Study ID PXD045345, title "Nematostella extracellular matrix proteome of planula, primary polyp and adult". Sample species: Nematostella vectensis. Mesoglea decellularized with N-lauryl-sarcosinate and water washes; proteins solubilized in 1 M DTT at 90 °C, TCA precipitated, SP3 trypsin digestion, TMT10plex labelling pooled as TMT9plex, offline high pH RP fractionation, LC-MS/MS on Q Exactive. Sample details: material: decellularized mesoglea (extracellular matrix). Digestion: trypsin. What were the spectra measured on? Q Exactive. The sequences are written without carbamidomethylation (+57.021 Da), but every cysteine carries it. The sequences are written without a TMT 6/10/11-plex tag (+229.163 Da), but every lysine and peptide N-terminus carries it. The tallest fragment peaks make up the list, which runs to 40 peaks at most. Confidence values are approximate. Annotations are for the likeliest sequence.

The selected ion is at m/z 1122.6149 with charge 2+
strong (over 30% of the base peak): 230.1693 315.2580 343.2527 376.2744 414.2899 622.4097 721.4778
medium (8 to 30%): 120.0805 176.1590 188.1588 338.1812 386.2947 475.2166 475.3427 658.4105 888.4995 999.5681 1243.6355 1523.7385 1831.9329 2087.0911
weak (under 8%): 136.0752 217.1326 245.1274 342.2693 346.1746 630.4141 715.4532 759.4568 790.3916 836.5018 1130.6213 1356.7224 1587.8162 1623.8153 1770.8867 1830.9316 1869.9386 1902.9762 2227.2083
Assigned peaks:
- y1, 376.2744
- y2, 475.3427
- y3, 622.4097
- y4, 721.4778
- y5, 836.5018
- y6, 999.5681
- y8, 1243.6355
- y9, 1356.7224
- y13, 1830.9316
- b1, 343.2527
- b2, 414.2899
- b4, 658.4105
- b5, 759.4568
- b6, 888.4995
- b8, 1130.6213
- b11, 1523.7385
- a1, 315.2580
- a2, 386.2947
- a4, 630.4141
- int. PF-CO, 217.1326
- int. PF, 245.1274
- int. PFT, 346.1746
- int. PFTE, 475.2166
- imm(F), 120.0805
- imm(Y), 136.0752
- whole tag, 230.1693
Candidate: LAPFTEIEDYDVFVK
Assignment confidence: secure, 99%
Elemental formula: C101[13C]8H164N18[15N]2O30 | Monoisotopic mass: 2243.2131 Da | Mass error: +0.9 ppm | Backbone bonds with an ion: 13 of 14 | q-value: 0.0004 | Source protein: Serine racemase (NEMVEDRAFT_v1g93245, A7RTQ8) | Location: 38-52 | Organism: Nematostella vectensis